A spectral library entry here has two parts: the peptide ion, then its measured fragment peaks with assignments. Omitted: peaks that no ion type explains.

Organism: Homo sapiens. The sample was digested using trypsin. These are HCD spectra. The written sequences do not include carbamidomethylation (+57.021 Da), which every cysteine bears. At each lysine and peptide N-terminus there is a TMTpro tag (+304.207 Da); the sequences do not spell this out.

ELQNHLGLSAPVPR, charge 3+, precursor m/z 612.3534
110.071 100 "H immonium"
112.087 2 "R-NH3 immonium"
158.092 3 "y_1-NH3"
169.133 3 "internal PV-CO"
175.119 7 "y_1"
197.128 3 "internal PV"
223.155 3 "internal HL-CO"
224.114 5 "internal NH-CO"
251.150 3 "internal HL"
252.109 3 "internal NH"
255.145 20 "y_2-NH3"
272.172 8 "y_2"
305.215 6 "cleaved tag"
434.257 14 "b_1"
455.242 5 "b_5-NH3++"
463.755 9 "b_5++"
468.292 9 "y_4"
520.296 3 "b_6++"
539.328 5 "y_5"
547.341 12 "b_2"
548.809 4 "b_7++"
626.361 12 "y_6"
640.353 3 "b_9-NH3++"
647.406 2 "a_3"
675.400 20 "b_3"
739.442 5 "y_7"
761.447 6 "a_4"
789.442 37 "b_4"
796.465 48 "y_8"
909.550 18 "y_9"
1046.604 2 "y_10"
1160.649 2 "y_11"
Conf.: confident, 99%

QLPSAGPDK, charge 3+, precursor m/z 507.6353
155.081 11 "internal GP"
157.097 8 "internal PS-CO"
167.081 16 "internal PS-H2O"
185.091 14 "internal PS"
213.086 9 "internal PD"
238.118 7 "internal PSA-H2O"
256.129 2 "internal PSA"
270.108 8 "internal GPD"
305.215 12 "cleaved tag"
313.150 4 "internal PSAG"
323.199 1 "y_3-H2O++"
332.203 39 "y_3++"
360.714 7 "y_4++"
405.279 10 "a_1"
433.273 100 "b_1"
451.320 47 "y_1"
518.362 18 "a_2"
529.329 2 "b_2-NH3"
546.356 95 "b_2"
548.335 2 "y_2-H2O"
566.346 72 "y_2"
643.411 2 "b_3"
645.384 1 "y_3-H2O"
663.398 27 "y_3"
702.450 4 "a_4"
712.430 17 "b_4-H2O"
720.419 17 "y_4"
730.440 18 "b_4"
773.481 5 "a_5"
783.467 3 "b_5-H2O"
791.457 4 "y_5"
801.478 6 "b_5"
840.487 1 "b_6-H2O"
858.499 6 "b_6"
878.489 3 "y_6"
Conf.: confident, 99%